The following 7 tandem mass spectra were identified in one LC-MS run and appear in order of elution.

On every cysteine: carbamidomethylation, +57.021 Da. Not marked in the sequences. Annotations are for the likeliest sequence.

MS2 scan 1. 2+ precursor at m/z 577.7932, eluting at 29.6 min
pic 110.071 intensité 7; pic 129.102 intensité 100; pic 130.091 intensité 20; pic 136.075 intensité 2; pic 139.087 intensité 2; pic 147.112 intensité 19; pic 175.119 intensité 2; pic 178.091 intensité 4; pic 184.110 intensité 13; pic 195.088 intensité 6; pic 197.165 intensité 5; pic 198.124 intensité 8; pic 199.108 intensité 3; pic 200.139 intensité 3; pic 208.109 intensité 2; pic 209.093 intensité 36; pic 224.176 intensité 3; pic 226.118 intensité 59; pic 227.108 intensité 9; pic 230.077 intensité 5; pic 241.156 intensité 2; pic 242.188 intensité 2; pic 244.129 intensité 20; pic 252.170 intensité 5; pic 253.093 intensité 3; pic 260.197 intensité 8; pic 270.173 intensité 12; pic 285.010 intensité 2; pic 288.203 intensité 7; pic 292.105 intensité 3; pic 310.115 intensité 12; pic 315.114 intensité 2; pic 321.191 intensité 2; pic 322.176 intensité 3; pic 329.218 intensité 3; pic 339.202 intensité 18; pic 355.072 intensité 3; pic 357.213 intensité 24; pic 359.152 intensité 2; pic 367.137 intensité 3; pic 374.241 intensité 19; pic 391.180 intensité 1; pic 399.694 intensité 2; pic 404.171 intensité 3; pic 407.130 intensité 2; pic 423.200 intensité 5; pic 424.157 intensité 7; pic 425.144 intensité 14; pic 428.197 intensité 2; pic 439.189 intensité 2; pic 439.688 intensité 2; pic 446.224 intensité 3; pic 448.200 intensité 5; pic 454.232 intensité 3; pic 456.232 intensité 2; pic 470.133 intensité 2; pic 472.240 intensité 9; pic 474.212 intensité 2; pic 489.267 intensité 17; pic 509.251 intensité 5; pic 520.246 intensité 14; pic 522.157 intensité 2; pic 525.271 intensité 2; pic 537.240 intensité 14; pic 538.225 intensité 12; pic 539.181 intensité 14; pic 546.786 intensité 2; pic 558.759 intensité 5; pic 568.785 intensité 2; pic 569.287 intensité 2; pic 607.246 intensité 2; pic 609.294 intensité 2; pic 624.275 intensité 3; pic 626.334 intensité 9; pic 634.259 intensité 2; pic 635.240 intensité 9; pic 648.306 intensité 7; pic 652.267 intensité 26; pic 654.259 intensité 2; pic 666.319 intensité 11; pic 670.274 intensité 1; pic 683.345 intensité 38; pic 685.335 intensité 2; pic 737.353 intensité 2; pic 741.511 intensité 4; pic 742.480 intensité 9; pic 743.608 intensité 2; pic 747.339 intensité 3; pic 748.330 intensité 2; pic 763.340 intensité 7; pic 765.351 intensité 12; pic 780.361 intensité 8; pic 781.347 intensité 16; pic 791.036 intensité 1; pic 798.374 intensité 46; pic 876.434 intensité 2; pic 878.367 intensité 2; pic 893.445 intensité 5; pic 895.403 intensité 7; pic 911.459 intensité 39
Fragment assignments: y_1-H2O (129.102), b_2-H2O (226.118), y_7 (798.374), y_8 (911.459), y_6 (683.345), b_3 (357.213), b_2 (244.129), y_3 (374.241), y_1 (147.112), b_3-H2O (339.202), y_4 (489.267), b_7 (781.347), internal N(+0.98)GHD (425.144), internal N(+0.98)GH (310.115), b_6 (666.319), b_4 (472.240), y_5 (626.334), y_2 (260.197), y_7-H2O (780.361), internal GHDN (424.157), immonium H (110.071), b_6-H2O (648.306), b_8 (895.403), b_7-H2O (763.340), internal GH (195.088), y_8-H2O (893.445), internal DN (230.077), b_8++ (448.200), internal LN(+0.98)GH (423.200), a_3 (329.218), internal HD (253.093), internal HDN (367.137), b_4-H2O (454.232), precursor-NH3++ (569.287), y_5-NH3 (609.294), y_8++ (456.232), b_8-NH3 (878.367), y_2-H2O (242.188), b_8-NH3++ (439.688), y_7++ (399.694), b_8-H2O++ (439.189), precursor-H2O++ (568.785), b_7++ (391.180)
Best candidate: DKLN(+0.98)GHDNLK
How sure: firm

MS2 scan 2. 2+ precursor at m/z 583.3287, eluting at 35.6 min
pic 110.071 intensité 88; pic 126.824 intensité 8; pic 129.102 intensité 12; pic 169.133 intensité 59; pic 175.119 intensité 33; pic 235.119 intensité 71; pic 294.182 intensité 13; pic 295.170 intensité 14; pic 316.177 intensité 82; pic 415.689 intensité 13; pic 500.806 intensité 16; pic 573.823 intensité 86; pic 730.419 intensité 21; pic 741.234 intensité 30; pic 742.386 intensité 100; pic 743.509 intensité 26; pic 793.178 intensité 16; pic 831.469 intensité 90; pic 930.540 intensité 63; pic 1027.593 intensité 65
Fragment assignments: y_8 (831.469), immonium H (110.071), precursor-H2O++ (573.823), b_3-H2O (316.177), b_2 (235.119), y_10 (1027.593), y_9 (930.540), y_1 (175.119), y_7 (730.419)
Best candidate: HPVTGNTAVIR at M+1
How sure: firm

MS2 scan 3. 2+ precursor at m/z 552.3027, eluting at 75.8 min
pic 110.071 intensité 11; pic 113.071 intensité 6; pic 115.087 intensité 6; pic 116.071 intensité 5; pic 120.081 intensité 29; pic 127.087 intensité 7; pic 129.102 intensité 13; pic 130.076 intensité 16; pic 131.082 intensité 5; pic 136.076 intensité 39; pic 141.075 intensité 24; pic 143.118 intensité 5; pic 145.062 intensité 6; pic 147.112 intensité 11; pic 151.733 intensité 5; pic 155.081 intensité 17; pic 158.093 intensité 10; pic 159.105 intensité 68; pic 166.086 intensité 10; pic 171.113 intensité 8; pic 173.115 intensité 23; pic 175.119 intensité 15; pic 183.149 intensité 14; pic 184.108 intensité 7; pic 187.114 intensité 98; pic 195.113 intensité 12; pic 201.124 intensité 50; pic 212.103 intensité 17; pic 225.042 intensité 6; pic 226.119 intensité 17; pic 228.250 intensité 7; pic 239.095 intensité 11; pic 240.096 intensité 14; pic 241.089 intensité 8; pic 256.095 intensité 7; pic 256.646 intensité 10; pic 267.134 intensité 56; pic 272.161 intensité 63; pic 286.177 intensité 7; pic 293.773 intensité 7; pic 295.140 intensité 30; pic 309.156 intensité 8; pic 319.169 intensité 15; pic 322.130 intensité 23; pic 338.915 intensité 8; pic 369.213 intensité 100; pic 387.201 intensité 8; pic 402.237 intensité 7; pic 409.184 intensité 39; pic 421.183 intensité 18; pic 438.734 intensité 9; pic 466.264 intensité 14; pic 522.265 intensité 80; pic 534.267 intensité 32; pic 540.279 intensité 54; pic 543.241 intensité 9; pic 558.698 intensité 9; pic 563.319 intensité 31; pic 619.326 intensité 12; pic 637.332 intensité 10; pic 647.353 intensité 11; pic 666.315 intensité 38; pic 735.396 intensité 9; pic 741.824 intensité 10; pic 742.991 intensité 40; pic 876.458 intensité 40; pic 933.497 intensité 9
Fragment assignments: y_4 (369.213), b_5-H2O (522.265), y_3 (272.161), b_5 (540.279), b_4-H2O (409.184), y_6 (563.319), b_2 (212.103), y_5 (466.264), b_6-H2O (619.326), b_6 (637.332), a_2 (184.108)
Best candidate: NPQSIPPPPGV at M+1
How sure: good

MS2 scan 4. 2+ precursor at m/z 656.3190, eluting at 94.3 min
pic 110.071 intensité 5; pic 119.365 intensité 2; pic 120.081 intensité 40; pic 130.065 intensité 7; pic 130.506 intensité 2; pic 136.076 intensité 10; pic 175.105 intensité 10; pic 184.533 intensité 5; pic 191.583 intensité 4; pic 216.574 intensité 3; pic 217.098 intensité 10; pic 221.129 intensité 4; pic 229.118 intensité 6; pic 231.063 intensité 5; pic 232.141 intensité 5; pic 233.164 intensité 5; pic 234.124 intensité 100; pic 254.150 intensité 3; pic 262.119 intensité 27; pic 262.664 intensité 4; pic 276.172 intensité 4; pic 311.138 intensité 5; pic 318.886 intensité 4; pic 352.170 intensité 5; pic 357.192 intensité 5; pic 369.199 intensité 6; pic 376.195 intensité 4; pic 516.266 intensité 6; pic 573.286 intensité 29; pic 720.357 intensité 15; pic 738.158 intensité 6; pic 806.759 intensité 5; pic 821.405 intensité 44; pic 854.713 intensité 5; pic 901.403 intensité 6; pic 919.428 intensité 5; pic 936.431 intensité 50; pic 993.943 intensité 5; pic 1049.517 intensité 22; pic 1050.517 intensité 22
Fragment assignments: a_2 (234.124), y_8 (936.431), y_7 (821.405), immonium F (120.081), y_5 (573.286), b_2 (262.119), y_9 (1049.517), y_9 13C (1050.517), y_6 (720.357), y_3 (369.199), y_4 (516.266), internal ID (229.118), y_3-NH3 (352.170), immonium H (110.071), b_3-H2O (357.192), y_2 (232.141)
Best candidate: NFIDTFGFHGR at M+1
How sure: firm

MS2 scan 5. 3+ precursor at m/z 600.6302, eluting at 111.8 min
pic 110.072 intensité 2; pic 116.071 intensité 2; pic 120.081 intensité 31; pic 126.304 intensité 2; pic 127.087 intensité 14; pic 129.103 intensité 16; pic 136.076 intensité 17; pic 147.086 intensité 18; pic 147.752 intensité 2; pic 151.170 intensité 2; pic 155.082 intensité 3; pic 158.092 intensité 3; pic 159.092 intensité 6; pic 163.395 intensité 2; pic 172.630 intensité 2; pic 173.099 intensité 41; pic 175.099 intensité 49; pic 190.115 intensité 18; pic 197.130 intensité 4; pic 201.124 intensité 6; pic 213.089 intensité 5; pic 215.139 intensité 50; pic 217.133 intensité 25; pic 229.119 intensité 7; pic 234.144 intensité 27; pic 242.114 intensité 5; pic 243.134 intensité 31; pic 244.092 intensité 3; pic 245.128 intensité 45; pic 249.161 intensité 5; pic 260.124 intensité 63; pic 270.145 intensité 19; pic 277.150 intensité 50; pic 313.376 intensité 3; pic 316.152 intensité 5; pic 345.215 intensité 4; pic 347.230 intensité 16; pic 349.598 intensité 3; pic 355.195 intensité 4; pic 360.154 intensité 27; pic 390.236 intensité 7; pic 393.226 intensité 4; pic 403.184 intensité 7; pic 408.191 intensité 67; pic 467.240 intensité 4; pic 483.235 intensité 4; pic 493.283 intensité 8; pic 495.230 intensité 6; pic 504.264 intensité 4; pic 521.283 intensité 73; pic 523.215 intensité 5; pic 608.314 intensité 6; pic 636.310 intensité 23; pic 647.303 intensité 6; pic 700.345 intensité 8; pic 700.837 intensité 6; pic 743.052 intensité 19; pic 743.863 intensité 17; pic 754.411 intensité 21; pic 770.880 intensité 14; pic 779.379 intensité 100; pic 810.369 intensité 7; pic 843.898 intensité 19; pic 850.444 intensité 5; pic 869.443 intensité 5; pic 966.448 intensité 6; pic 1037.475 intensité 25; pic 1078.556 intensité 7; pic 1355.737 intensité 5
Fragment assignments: y_14++ (779.379), y_4 (521.283), a_2 (215.139), immonium F (120.081), b_2 (243.134), y_5 (636.310), y_15++ (843.898), y_13++ (743.863), y_12++ (700.345), y_9 (1078.556), y_7 (850.444), y_3 (393.226), y_1-NH3 (158.092)
Best candidate: LEASGLEVETLDQAFR plus a sodium ion in place of a proton (+21.982 Da), site not determined
How sure: good

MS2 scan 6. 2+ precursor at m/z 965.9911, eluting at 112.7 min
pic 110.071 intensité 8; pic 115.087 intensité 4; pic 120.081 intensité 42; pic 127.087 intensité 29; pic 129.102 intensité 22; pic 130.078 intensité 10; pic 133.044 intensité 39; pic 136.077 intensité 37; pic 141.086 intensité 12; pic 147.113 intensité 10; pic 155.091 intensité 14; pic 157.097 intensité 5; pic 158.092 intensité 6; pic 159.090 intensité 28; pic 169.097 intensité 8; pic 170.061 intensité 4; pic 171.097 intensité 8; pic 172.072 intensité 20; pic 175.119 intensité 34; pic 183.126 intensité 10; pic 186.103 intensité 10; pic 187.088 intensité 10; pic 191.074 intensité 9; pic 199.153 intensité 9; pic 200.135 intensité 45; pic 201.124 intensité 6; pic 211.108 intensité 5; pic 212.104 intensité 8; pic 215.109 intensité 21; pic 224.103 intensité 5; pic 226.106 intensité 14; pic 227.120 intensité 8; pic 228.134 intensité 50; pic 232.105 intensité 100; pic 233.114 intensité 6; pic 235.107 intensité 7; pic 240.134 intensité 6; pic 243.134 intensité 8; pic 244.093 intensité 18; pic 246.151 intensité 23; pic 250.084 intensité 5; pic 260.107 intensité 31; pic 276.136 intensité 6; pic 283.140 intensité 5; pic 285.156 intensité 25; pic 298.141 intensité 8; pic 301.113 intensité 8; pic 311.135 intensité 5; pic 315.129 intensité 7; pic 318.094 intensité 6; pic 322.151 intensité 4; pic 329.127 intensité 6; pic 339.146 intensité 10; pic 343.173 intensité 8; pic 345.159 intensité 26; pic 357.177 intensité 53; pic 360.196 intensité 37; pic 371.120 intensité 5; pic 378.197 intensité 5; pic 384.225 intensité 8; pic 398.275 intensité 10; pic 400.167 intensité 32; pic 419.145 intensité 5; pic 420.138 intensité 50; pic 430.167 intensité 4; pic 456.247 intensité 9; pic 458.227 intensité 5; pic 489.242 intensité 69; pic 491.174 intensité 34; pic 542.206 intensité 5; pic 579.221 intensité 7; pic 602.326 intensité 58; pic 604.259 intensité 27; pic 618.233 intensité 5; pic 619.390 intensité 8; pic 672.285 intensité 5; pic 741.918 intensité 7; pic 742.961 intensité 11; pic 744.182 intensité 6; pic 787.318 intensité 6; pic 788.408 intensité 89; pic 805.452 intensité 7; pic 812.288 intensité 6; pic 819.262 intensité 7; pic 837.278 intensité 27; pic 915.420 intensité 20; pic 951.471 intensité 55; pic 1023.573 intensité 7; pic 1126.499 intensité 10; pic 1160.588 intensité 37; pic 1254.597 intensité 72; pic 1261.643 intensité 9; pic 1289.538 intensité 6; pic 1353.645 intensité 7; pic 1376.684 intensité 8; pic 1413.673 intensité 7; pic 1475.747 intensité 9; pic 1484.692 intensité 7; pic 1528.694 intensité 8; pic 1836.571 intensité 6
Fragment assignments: b_3 (357.177), b_2 (228.134), immonium F (120.081), y_10 (1160.588), y_1 (175.119), y_13 (1475.747), y_11 (1261.643), b_4 (456.247), y_12 (1376.684), y_5 (619.390), y_7 (805.452), y_1-NH3 (158.092), b_2-NH3 (211.108)
Best candidate: NIEVVDTPEEADIAFLR
How sure: firm

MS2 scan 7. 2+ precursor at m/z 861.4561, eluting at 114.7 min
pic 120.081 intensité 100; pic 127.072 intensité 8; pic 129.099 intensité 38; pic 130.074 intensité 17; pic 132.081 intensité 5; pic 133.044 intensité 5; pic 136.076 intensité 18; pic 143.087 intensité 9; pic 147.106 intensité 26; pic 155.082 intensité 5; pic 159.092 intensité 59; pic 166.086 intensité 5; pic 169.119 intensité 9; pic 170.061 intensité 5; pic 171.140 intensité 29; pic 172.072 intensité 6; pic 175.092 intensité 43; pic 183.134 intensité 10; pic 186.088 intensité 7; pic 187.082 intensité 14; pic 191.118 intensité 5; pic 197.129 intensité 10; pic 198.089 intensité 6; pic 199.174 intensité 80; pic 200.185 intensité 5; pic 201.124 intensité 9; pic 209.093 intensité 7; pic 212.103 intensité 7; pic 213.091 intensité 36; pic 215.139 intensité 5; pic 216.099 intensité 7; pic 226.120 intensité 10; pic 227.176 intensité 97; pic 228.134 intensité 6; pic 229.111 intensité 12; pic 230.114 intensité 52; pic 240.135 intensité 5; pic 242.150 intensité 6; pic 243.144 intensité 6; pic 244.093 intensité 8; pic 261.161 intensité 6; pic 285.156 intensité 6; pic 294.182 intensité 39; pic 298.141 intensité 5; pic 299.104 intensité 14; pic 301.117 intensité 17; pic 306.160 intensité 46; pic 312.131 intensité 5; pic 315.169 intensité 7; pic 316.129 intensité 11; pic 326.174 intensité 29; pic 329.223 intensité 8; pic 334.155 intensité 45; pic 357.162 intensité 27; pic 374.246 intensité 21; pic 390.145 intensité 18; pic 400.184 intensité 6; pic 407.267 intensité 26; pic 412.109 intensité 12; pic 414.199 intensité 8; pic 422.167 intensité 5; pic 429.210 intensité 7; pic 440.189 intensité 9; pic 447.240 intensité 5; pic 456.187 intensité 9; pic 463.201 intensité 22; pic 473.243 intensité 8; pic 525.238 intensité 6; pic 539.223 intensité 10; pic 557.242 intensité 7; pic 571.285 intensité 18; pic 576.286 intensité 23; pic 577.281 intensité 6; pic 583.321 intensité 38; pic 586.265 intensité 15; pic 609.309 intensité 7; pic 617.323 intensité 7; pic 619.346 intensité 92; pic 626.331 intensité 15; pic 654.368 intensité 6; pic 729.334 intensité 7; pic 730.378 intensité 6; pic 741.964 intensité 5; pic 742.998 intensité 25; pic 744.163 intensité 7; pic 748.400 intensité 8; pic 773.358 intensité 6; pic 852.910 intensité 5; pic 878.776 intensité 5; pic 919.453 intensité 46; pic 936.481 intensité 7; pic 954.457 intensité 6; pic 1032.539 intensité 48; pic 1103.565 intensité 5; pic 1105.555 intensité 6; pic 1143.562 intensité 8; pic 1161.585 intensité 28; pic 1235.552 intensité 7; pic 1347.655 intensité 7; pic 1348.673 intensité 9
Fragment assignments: immonium F (120.081), b_2 (227.176), y_5 (619.346), immonium W (159.092), y_9 (1032.539), y_8 (919.453), y_2 (294.182), internal PDL (326.174), y_10 (1161.585), y_3 (407.267), internal LFWE (576.286), internal FWE (463.201), b_3 (374.246), internal GNE (301.117), internal PDLF (473.243), y_10-H2O (1143.562), internal ELGN (414.199), y_11 (1347.655), y_6-H2O (730.378), internal LGN (285.156), internal LFW (447.240)
Best candidate: LLFWELGNEPDLFK at M+1
How sure: firm

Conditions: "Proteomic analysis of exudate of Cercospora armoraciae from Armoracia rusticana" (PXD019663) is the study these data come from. Sampled organism(s): Cercospora armoraciae. This study characterises the proteins in droplet exudate produced by the horseradish leaf spot pathogen Cercospora armoraciae grown on potato dextrose agar, to explore the exudate's possible role in virulence. A single pooled exudate sample was analysed by shotgun proteomics, with no comparison groups. The sample: material: hyphal exudate droplets; medium: potato dextrose agar; time: 20 days growth. The proteins were cleaved with trypsin. The instrument in this experiment was Orbitrap Fusion Lumos.